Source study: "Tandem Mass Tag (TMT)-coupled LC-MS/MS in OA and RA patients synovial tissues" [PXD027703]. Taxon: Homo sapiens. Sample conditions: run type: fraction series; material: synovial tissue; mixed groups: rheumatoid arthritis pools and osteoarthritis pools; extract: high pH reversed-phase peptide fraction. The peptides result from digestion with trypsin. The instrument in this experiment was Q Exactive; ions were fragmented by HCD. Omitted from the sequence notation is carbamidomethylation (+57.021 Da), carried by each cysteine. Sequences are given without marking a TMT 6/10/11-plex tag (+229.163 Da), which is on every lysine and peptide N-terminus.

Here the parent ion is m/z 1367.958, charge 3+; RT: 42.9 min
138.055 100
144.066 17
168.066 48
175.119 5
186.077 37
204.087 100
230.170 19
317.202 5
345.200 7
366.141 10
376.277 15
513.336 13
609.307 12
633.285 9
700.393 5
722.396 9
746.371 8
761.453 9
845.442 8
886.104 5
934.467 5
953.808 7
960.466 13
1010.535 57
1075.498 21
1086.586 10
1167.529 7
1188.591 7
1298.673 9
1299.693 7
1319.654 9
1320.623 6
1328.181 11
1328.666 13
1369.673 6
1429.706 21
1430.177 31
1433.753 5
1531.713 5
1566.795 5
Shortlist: unassigned
Precursor neutral mass: 4100.852 Da